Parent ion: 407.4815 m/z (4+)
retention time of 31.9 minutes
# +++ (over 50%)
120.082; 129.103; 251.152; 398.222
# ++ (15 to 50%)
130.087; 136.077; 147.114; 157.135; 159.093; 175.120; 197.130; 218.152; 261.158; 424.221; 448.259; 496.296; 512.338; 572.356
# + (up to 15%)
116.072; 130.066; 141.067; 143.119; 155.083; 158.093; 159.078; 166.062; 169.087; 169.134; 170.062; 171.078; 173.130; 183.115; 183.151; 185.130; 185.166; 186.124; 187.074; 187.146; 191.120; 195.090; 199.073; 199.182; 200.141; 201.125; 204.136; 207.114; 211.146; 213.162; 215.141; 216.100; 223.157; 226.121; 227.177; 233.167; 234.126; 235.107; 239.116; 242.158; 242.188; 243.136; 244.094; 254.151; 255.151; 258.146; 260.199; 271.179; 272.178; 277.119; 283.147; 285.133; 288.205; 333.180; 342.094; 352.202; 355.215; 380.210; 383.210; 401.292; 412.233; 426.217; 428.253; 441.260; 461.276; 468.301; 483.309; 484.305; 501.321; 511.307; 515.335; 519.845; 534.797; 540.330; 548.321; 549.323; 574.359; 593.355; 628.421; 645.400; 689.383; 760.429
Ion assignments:
147.11: y1 +K
218.15: y2 +A
333.18: y3 +D
461.28: y4 +K
574.36: y5 +L
645.40: y6 +A
760.43: y7 +D
251.15: b2 +IH
398.22: b3 +F
511.31: b4 +L
129.10: y1-H2O
130.09: y1-NH3
200.14: y2-H2O
201.13: y2-NH3
380.21: b3-H2O
223.16: a2
483.31: a4
428.25: int. DALK
120.08: F immonium
Suggested sequence: IHFLLNEDALKDAK - 99%
Mass error: +11.8 ppm
Intensity explained: 39%
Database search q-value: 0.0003
Order taken from the database: I1-H2, L5-E7

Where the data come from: Organisms in this study: Rattus norvegicus and Cavia porcellus. Sample conditions: run type: fraction series; material: cochlea (whole tissue); health: healthy; extract: SDS-PAGE in-gel trypsin digest; fraction: gel slice 2. Digestion protease: trypsin. The instrument in this experiment was Q Exactive; ions were fragmented by HCD.